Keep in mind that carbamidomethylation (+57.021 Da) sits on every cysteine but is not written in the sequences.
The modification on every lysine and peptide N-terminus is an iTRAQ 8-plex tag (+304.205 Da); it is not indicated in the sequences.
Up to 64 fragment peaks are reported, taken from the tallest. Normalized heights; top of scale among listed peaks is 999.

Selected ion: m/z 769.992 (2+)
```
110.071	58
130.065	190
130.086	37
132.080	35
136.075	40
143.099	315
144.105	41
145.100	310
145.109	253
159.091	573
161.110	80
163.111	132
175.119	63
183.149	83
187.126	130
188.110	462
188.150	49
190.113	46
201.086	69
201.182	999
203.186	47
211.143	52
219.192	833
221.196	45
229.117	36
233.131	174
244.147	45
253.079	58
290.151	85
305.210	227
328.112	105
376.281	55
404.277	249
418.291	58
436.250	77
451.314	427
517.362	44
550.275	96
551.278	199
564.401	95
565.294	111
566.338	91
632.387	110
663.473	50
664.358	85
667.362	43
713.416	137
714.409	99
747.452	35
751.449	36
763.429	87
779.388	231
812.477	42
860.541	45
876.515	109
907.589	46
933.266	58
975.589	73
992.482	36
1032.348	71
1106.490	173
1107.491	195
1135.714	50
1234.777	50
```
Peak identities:
ion	m/z
intact tag	305.21
a1	376.28
b1	404.28
y1	451.31
b2	517.36
y2	564.40
b3	632.39
y3	663.47
b4	763.43
b5	876.52
y5	907.59
b6	975.59
y7	1135.71
Ranking:
* VIDMLVIK 99%
Chemical formula: C57[13C]14H127N15[15N]2O17S | Share of listed intensity explained: 18% | Backbone bonds with an ion: 7 of 7 | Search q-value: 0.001 | From protein: NADH dehydrogenase [ubiquinone] 1 alpha subcomplex subunit 6 (C7M84_007667, A0A3R7N0B5) | Species: Penaeus vannamei | Precursor neutral mass: 1537.969 Da | Residues whose order the peaks leave open: none

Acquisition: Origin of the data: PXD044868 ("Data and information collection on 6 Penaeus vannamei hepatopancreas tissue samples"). Taxon: Penaeus vannamei. Experimental condition: material: hepatopancreas; treatment: white spot syndrome virus infection; time: 12 h post infection. The sample was digested using trypsin. Source instrument: Q Exactive HF.